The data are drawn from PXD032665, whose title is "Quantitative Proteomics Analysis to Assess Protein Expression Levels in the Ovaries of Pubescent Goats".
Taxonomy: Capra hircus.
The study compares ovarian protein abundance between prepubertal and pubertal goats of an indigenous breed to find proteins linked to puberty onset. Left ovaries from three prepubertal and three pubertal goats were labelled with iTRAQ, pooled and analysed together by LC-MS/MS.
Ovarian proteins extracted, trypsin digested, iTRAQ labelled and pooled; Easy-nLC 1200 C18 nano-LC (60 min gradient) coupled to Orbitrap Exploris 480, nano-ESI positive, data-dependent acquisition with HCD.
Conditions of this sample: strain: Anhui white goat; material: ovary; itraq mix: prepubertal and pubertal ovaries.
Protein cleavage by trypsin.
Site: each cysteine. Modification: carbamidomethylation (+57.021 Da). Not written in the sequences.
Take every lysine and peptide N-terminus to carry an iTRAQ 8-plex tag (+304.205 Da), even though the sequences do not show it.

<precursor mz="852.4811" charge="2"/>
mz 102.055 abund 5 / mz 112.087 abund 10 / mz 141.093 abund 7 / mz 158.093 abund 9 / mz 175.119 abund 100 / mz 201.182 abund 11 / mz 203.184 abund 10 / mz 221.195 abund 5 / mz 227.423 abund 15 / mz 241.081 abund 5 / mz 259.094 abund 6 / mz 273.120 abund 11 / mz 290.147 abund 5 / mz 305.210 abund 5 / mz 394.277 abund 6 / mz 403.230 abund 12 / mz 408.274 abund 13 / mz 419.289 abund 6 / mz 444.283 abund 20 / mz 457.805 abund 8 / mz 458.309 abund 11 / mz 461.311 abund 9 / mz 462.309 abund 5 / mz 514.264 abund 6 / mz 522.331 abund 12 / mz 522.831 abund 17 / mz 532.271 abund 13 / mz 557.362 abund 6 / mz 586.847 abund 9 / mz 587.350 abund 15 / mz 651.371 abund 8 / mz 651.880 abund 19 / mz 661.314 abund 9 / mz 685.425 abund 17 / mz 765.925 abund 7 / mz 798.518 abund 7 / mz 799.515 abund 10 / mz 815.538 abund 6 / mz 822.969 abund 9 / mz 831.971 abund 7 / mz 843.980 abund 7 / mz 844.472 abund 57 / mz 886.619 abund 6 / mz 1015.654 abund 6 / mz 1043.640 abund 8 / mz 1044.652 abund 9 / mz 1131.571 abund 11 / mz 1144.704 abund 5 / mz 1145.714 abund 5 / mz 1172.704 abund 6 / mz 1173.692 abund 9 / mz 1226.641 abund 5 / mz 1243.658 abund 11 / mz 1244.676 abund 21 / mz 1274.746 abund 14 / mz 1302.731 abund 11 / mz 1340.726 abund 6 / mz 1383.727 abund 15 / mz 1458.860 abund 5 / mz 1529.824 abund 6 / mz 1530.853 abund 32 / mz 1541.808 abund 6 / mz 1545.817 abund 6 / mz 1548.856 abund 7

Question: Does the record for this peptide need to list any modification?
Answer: Modifications to report: none.

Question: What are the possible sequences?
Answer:
- RIQLVEEELDR, 99%

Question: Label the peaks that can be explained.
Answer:
* 175.119 = y1 +R
* 290.147 = y2 +D
* 403.230 = y3 +L
* 532.271 = y4 +E
* 661.314 = y5 +E
* 1243.658 = y10
* 461.311 = b1 +R
* 815.538 = b4 +IQL
* 457.805 = b5²⁺ +V
* 1043.640 = b6 +E
* 522.331 = b6²⁺
* 1172.704 = b7 +E
* 586.847 = b7²⁺
* 651.371 = b8²⁺ +E
* 1529.824 = b10 +LD
* 158.093 = y1-NH3
* 273.120 = y2-NH3
* 514.264 = y4-H2O
* 1226.641 = y10-NH3
* 557.362 = b2-NH3
* 685.425 = b3-NH3
* 798.518 = b4-NH3
* 1015.654 = a6
* 1144.704 = a7
* 843.980 = parent-NH3²⁺
* 102.055 = immonium E
* 112.087 = immonium R-NH3
* 305.210 = intact tag
* 1044.652 = b6 iso1
* 1145.714 = a7 iso1

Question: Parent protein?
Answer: Tropomyosin alpha-1 chain (A0A8C2NKX4), residues 133 to 143 (other genes whose proteins hold it: 10).

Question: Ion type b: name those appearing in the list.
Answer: b1, b4, b5, b6, b7, b8 and b10.

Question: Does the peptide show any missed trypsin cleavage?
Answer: 1, located after R1.

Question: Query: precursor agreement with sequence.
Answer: Computed m/z 852.4833, giving -2.6 ppm error.